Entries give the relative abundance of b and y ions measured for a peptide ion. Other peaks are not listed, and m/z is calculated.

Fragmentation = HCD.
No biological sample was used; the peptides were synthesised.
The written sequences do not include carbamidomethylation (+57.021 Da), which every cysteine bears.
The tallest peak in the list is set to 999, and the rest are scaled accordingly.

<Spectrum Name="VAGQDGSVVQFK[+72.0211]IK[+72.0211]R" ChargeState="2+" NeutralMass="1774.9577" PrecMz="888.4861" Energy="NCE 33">
<mzs>171.113 175.119 228.134 375.235 488.319 688.435 835.504 963.562 1062.631 1161.699 1248.731 1305.753 1420.779</mzs>
<intensities>245 445 151 142 204 261 306 813 999 463 247 495 581</intensities>
<ion>"b2" "y1" "b3" "y2" "y3" "y4" "y5" "y6" "y7" "y8" "y9" "y10" "y11"</ion>
</Spectrum>

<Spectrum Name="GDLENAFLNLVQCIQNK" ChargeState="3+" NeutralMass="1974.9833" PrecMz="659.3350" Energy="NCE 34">
<mzs>147.113 173.056 261.156 286.140 389.214 395.697 415.182 502.298 529.225 600.262 662.329 747.331 790.388 860.415 889.456 974.458 1002.540 1087.542 1116.583 1229.667</mzs>
<intensities>388 142 477 315 303 40 67 277 36 190 561 103 999 82 557 124 141 169 175 87</intensities>
<ion>"y1" "b2" "y2" "b3" "y3" "y6 2+" "b4" "y4" "b5" "b6" "y5" "b7" "y6" "b8" "y7" "b9" "y8" "b10" "y9" "y10"</ion>
</Spectrum>

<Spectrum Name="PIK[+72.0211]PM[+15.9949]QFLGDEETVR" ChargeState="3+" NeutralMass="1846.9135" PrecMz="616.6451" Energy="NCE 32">
<mzs>175.119 211.144 254.660 274.187 328.178 375.235 392.207 411.260 465.741 504.278 508.313 522.283 533.264 608.308 633.320 655.348 737.350 748.347 783.407 805.369 819.396 918.453 930.475 1043.559 1065.521 1193.580</mzs>
<intensities>621 26 76 27 323 84 133 427 58 78 91 29 94 85 291 166 19 179 466 999 21 544 126 6 27 14</intensities>
<ion>"y1" "b2" "b4 2+" "y2" "b5 2+" "y3" "b6 2+" "b3" "b7 2+" "y4" "b4" "b8 2+" "y9 2+" "b10 2+" "y5" "b5" "b12 2+" "y6" "b6" "y7" "y13 2+" "y8" "b7" "b8" "y9" "y10"</ion>
</Spectrum>

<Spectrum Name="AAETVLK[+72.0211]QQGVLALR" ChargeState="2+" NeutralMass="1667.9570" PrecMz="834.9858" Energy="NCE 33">
<mzs>143.081 175.119 272.124 288.203 359.240 373.172 472.240 472.324 542.827 571.393 585.324 599.369 628.414 648.904 756.473 785.440 884.531 1084.647 1197.731 1296.800 1397.848 1526.890</mzs>
<intensities>239 270 124 142 224 183 140 249 25 48 63 19 364 11 378 31 812 845 999 212 86 20</intensities>
<ion>"b2" "y1" "b3" "y2" "y3" "b4" "b5" "y4" "y9 2+" "y5" "b6" "y10 2+" "y6" "y11 2+" "y7" "b7" "y8" "y9" "y10" "y11" "y12" "y13"</ion>
</Spectrum>

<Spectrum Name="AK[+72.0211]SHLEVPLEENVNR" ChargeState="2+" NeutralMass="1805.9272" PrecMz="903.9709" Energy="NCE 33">
<mzs>175.119 272.160 289.162 359.193 388.230 496.251 502.273 609.336 631.316 724.878 738.378 760.358 768.394 837.446 868.452 873.442 970.495 1047.583 1069.564 1198.606 1311.690 1448.749 1535.781</mzs>
<intensities>190 102 71 45 19 208 83 159 99 69 277 45 34 212 22 33 999 18 311 460 339 55 70</intensities>
<ion>"y1" "b2" "y2" "b3" "y3" "b4" "y4" "b5" "y5" "y12 2+" "b6" "y6" "y13 2+" "b7" "y14 2+" "y7" "y8" "b9" "y9" "y10" "y11" "y12" "y13"</ion>
</Spectrum>

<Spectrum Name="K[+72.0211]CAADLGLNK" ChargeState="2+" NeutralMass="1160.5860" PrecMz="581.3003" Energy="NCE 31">
<mzs>147.113 261.156 365.708 374.240 394.684 401.227 431.261 544.345 659.372 730.409 801.446 901.445 961.477 1015.488</mzs>
<intensities>288 461 5 113 17 11 315 377 200 353 999 8 2 10</intensities>
<ion>"y1" "y2" "y7 2+" "y3" "b7 2+" "y8 2+" "y4" "y5" "y6" "y7" "y8" "b8" "y9" "b9"</ion>
</Spectrum>

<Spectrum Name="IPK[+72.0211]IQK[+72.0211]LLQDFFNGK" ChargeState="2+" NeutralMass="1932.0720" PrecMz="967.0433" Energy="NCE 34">
<mzs>147.113 204.134 211.144 318.177 411.260 465.246 524.344 612.314 652.403 727.341 852.519 855.400 965.603 968.484 1081.568 1281.684 1409.742 1522.826</mzs>
<intensities>261 308 195 298 999 216 123 238 79 215 237 123 148 228 201 119 65 74</intensities>
<ion>"y1" "y2" "b2" "y3" "b3" "y4" "b4" "y5" "b5" "y6" "b6" "y7" "b7" "y8" "y9" "y10" "y11" "y12"</ion>
</Spectrum>

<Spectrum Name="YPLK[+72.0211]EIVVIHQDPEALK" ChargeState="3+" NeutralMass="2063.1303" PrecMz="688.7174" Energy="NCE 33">
<mzs>147.113 260.197 261.123 331.234 374.207 469.241 525.783 557.329 574.324 575.317 624.851 632.869 681.393 696.898 745.914 754.411 800.415 816.450 845.972 867.459 902.514 915.519 937.474 951.041 1014.587 1050.558 1127.671 1149.626 1248.695 1264.730 1361.779 1490.821 1507.816</mzs>
<intensities>543 211 280 191 102 333 67 999 135 62 59 43 55 35 101 274 316 182 218 139 138 292 561 48 167 277 74 205 151 26 93 54 37</intensities>
<ion>"y1" "y2" "b2" "y3" "b3" "y8 2+" "y9 2+" "y5" "b4" "y10 2+" "y11 2+" "b10 2+" "y12 2+" "b11 2+" "y13 2+" "b12 2+" "y7" "b6" "y14 2+" "b14 2+" "y15 2+" "b7" "y8" "y16 2+" "b8" "y9" "b9" "y10" "y11" "b10" "y12" "y13" "b12"</ion>
</Spectrum>

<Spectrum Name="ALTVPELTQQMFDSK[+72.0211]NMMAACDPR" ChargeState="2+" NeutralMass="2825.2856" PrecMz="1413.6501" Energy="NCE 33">
<mzs>175.119 185.128 272.172 286.176</mzs>
<intensities>262 112 999 137</intensities>
<ion>"y1" "b2" "y2" "b3"</ion>
</Spectrum>

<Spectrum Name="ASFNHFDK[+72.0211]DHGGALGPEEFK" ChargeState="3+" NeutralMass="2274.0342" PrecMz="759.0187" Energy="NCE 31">
<mzs>147.113 159.076 294.181 423.224 571.285 628.799 649.319 706.341 728.857 786.370 819.425 859.905 890.462 928.434 947.483 985.456 1004.505 1141.564 1571.734 1718.802</mzs>
<intensities>999 102 615 70 301 28 100 95 20 57 121 390 76 99 185 9 277 77 16 11</intensities>
<ion>"y1" "b2" "y2" "y3" "y11 2+" "y12 2+" "y5" "y6" "y13 2+" "y14 2+" "y7" "y15 2+" "y8" "y16 2+" "y9" "y17 2+" "y10" "y11" "y14" "y15"</ion>
</Spectrum>

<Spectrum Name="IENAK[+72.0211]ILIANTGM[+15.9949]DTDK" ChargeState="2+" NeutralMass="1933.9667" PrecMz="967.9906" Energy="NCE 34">
<mzs>147.113 243.134 262.140 357.177 363.187 428.214 478.214 628.330 682.271 741.414 783.319 897.362 968.399 1081.483 1194.567 1307.651</mzs>
<intensities>210 525 112 695 245 593 265 604 319 422 217 476 840 563 999 544</intensities>
<ion>"y1" "b2" "y2" "b3" "y3" "b4" "y4" "b5" "y6" "b6" "y7" "y8" "y9" "y10" "y11" "y12"</ion>
</Spectrum>

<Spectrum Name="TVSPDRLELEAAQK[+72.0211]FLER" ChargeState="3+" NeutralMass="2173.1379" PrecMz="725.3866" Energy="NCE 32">
<mzs>175.119 201.123 282.661 288.155 304.162 382.719 385.208 385.214 417.246 446.748 449.735 482.267 500.235 506.277 564.314 570.798 641.836 656.336 705.865 764.430 805.923 837.962 892.489 895.476 898.463 944.002 963.526 987.518 1034.563 1037.052 1140.589 1163.605 1211.627 1276.690 1282.664 1405.732 1410.722 1610.838</mzs>
<intensities>202 421 19 107 87 31 131 131 95 27 16 37 11 26 289 24 10 17 20 160 41 11 197 18 90 168 106 999 124 11 77 18 32 18 37 5 37 7</intensities>
<ion>"y1" "b2" "y4 2+" "b3" "y2" "y5 2+" "b4" "b7 2+" "y3" "y6 2+" "b8 2+" "y7 2+" "b5" "b9 2+" "y4" "b10 2+" "b12 2+" "b6" "b13 2+" "y5" "b14 2+" "y13 2+" "y6" "y14 2+" "b8" "y15 2+" "y7" "y16 2+" "y8" "y17 2+" "b10" "y9" "b11" "y10" "b12" "y11" "b13" "b14"</ion>
</Spectrum>

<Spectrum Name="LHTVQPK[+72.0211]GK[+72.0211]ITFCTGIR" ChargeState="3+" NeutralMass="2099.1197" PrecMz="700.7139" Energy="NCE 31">
<mzs>175.119 251.150 288.203 345.224 352.198 446.272 451.266 567.319 579.325 623.861 676.378 827.935 854.419 876.494 933.515 963.511 967.503 1133.631 1224.641</mzs>
<intensities>825 666 116 88 257 465 353 396 999 76 224 19 96 130 134 21 64 363 114</intensities>
<ion>"y1" "b2" "y2" "y3" "b3" "y4" "b4" "b9 2+" "b5" "b10 2+" "b6" "b13 2+" "y7" "b7" "b8" "b16 2+" "y8" "b9" "y10"</ion>
</Spectrum>

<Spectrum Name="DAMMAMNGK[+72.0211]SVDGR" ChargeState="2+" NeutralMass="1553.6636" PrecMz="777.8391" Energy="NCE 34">
<mzs>175.119 187.071 232.140 318.112 347.167 446.236 449.152 518.248 520.189 533.268 733.384 790.405 904.448 1035.489 1106.526 1237.566</mzs>
<intensities>263 269 644 762 167 67 185 41 150 325 155 579 702 885 999 429</intensities>
<ion>"y1" "b2" "y2" "b3" "y3" "y4" "b4" "y9 2+" "b5" "y5" "y6" "y7" "y8" "y9" "y10" "y11"</ion>
</Spectrum>